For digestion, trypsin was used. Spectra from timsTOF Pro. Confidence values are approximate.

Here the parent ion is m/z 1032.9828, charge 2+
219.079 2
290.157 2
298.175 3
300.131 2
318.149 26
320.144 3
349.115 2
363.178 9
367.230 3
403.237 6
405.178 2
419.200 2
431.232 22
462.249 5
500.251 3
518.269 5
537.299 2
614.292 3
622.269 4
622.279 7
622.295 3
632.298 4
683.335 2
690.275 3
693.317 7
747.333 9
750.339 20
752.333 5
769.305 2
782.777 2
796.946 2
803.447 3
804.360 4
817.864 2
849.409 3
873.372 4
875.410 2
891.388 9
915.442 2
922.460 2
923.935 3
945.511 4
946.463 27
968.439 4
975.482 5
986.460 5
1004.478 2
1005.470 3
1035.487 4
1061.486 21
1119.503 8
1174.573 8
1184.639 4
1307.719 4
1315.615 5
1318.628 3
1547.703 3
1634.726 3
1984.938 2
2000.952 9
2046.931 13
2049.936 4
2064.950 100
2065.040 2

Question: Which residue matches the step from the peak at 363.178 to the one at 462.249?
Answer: The interval measures 99.071 and matches valine (V), residue mass 99.068.

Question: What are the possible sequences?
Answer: M[Oxidation]AVISNDGSIDPVGAC[Carbamidomethyl]VGMR, probability 99%

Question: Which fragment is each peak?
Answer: b2+ 219.079, a3+ 290.157, b3+ 318.149, y3+ 363.178, a4+ 403.237, b4+ 431.232, y4+ 462.249, b5-H2O+ 500.251, b5+ 518.269, b6-H2O+ 614.292, y5+ 622.279, y12-H2O++ 622.295, b6+ 632.298, b7-CH4SO+ 683.335, y6+ 693.317, b7+ 747.333, y7+ 750.339, b8+ 804.360, y16++ 817.864, y8+ 849.409, b9-H2O+ 873.372, b9+ 891.388, y18-NH3++ 915.442, y18++ 923.935, y9+ 946.463, b10-H2O+ 986.460, b10+ 1004.478, y10+ 1061.486, b11+ 1119.503, y11+ 1174.573, b13+ 1315.615, y13+ 1318.628, y15+ 1547.703, y16+ 1634.726, precursor+ 2064.950

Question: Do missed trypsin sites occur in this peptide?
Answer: No site was missed.

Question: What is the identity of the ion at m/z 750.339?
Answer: m/z 750.339, ion y7+, the last 7 residues (GACVGMR), charge 1+.

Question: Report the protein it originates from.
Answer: Transcription termination/antitermination protein NusA (nusA, A0A0H3C3M7), residues 245 to 264.

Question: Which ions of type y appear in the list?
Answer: y3, y4, y5, y6, y7, y8, y9, y10, y11, y13, y15, y16 and y18.